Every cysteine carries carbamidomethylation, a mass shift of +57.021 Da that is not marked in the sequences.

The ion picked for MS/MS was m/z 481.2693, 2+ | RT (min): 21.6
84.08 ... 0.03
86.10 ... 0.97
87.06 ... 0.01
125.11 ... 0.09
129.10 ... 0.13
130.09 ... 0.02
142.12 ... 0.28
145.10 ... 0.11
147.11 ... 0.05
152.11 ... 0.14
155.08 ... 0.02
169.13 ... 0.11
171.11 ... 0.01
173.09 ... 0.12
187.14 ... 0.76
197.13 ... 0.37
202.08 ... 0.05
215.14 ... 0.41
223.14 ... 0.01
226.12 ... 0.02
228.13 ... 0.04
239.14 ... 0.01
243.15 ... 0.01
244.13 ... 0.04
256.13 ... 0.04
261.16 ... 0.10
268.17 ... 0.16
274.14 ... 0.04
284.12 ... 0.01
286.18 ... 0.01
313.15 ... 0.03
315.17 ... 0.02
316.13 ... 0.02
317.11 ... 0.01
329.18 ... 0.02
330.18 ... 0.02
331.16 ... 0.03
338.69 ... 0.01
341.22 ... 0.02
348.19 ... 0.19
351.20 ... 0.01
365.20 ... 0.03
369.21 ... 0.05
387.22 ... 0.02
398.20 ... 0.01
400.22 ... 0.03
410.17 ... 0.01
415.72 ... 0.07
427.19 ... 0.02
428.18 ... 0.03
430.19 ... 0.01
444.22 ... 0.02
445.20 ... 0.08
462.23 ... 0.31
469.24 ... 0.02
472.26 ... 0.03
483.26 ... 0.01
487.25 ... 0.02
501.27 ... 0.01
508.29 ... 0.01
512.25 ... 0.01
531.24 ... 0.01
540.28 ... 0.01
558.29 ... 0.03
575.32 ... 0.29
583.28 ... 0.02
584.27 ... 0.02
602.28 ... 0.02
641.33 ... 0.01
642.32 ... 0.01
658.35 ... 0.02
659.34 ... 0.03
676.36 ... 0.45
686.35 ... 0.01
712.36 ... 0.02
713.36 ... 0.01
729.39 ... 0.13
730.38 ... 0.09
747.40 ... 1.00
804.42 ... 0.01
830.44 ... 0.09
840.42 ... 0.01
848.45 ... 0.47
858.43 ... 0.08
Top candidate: LTATLNSNK - 99%
Chemical formula: C40H72N12O15
Theoretical neutral mass: 960.5240 Da
Precursor mass error: +0.0 ppm
Explained intensity: 85%
Precursor neutral mass: 960.524 Da
Order not fixed by the main ion series: none
Interpreted peaks: 84.08: Imm-K-NH3, 86.10: Imm-L/I, 87.06: Imm-N, 129.10: y1-H2O, 130.09: y1-NH3, 145.10: int. TA-CO, 147.11: y1, 155.08: int. TA-H2O, 173.09: int. TA, 187.14: a2, 197.13: b2-H2O, 202.08: int. NS, 215.14: b2, 228.13: int. LN, 243.15: y2-H2O, 244.13: y2-NH3, 256.13: int. TAT-H2O, 261.16: y2, 268.17: b3-H2O, 274.14: int. TAT, 286.18: b3, 315.17: int. LNS, 316.13: int. NSN, 329.18: int. TLN, 330.18: y3-H2O, 331.16: y3-NH3, 338.69: y6++, 348.19: y3, 365.20: y7-H2O++, 369.21: b4-H2O, 387.22: b4, 400.22: int. ATLN, 415.72: y8-H2O++, 444.22: y4-H2O, 445.20: y4-NH3, 462.23: y4, 472.26: p-H2O++, 558.29: y5-NH3, 575.32: y5, 658.35: y6-H2O, 659.34: y6-NH3, 676.36: y6, 729.39: y7-H2O, 730.38: y7-NH3, 747.40: y7, 830.44: y8-H2O, 848.45: y8

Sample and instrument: Taxonomy: Prevotella intermedia ATCC 25611 = DSM 20706. Cleavage enzyme: trypsin. The instrument in this experiment was Orbitrap Fusion Lumos.